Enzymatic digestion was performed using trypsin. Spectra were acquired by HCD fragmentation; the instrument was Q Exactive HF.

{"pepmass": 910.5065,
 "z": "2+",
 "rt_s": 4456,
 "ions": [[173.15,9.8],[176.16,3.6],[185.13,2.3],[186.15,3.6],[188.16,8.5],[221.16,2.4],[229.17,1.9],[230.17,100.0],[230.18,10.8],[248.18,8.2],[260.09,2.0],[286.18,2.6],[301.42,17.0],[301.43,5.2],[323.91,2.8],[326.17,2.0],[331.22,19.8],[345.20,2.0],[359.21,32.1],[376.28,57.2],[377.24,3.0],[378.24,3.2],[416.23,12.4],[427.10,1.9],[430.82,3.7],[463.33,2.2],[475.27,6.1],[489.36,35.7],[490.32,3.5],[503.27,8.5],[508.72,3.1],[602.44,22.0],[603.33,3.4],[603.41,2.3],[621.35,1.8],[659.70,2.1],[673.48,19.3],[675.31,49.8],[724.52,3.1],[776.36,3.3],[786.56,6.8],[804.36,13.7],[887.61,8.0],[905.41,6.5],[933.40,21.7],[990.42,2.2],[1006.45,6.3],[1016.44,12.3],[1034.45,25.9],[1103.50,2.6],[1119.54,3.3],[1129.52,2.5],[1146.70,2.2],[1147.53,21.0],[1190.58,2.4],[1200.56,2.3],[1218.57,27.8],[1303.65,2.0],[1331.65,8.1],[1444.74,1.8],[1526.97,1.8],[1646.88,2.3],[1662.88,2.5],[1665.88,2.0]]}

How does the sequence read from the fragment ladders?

The precursor at m/z 910.5065, charge 2+, has a neutral mass of 1818.998 Da.

y ions read from the C-terminal end; the starting point is water plus a proton (19.018):
y1 376.28: +357.26 = K(+229.16)
y2 489.36: +113.08 = L/I
y3 602.44: +113.08 = L/I
y4 673.48: +71.04 = A
y5 786.56: +113.08 = L/I
y6 887.61: +101.05 = T
Step from the last y ion to MH+: 932.40 = an open gap

From the N-terminus, the b series, with one proton (1.007) as its origin:
b1 359.21: +358.20 = E with the terminal +229.16
b2 416.23: +57.02 = G
b3 503.27: +87.04 = S
b5 675.31: +172.04 = perhaps D + G (order unknown)
b6 804.36: +129.05 = E
b7 933.40: +129.04 = E
b8 1034.45: +101.05 = T
b9 1147.53: +113.08 = L/I
b10 1218.57: +71.04 = A
b11 1331.65: +113.08 = L/I
b12 1444.74: +113.09 = L/I
Difference between MH+ less water and the last b ion: 357.26 = K(+229.16)

Putting the steps together: [+229.1629]-EGS[172.04]EETLALLK[+229.1629]. This is not a full sequence. Any L could be I.

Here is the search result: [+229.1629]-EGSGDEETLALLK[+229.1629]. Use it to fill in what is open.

172.04 = GD (calculated 172.048)
Calculated mass 1818.998 Da; observed 1818.998 Da.

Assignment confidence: secure, 99%
Fragment annotation:
int(LA): 185.13
cleaved tag: 230.17
int(SGD): 260.09
int(TLA): 286.18
a_1: 331.22
b_1: 359.21
y_1: 376.28
b_2: 416.23
a_3: 475.27
y_2: 489.36
b_3: 503.27
y_3: 602.44
y_4: 673.48
b_5: 675.31
a_6: 776.36
y_5: 786.56
b_6: 804.36
y_6: 887.61
a_7: 905.41
b_7: 933.40
a_8: 1006.45
b_8-18: 1016.44
b_8: 1034.45
a_9: 1119.54
b_9-18: 1129.52
b_9: 1147.53
a_10: 1190.58
b_10-18: 1200.56
b_10: 1218.57
a_11: 1303.65
b_11: 1331.65
b_12: 1444.74